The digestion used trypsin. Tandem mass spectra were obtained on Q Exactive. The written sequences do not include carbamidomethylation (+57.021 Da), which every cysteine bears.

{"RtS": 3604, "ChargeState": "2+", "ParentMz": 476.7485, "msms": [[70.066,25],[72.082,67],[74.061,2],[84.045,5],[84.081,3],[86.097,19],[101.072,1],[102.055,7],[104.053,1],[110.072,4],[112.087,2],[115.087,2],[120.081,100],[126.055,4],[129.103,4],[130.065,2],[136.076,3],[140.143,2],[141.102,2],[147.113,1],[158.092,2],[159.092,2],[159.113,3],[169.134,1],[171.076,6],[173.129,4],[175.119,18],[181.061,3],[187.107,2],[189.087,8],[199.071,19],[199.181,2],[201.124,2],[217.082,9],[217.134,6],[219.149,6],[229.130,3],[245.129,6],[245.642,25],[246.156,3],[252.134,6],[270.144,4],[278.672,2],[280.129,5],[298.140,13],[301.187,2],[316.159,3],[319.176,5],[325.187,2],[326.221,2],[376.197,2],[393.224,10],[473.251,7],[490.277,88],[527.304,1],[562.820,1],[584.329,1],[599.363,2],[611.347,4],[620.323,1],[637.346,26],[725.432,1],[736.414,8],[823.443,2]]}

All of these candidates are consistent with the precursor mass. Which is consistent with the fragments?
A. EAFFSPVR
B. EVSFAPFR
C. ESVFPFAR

ESVFPFAR, choice C. Matching the b and y ions to the spectrum gives 2 for A, 6 for B and 10 for C.

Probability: 99%
Explained peaks:
  120.081 imm(F)
  490.277 y4
  72.082 imm(V)
  637.346 y5
  245.642 y4++
  70.066 imm(P)
  199.071 b2-H2O
  175.119 y1
  298.140 b3-H2O
  393.224 y3
  217.082 b2
  189.087 a2
  736.414 y6
  102.055 a1
  473.251 y4-NH3
  217.134 int FP-CO
  245.129 int FP
  319.176 y5++
  84.045 imm(E-H2O)
  246.156 y2
  159.113 int SV-CO
  229.130 y2-NH3
  112.087 imm(R-NH3)
  376.197 y3-NH3
  187.107 int SV
  823.443 y7
  158.092 y1-NH3
  620.323 y5-NH3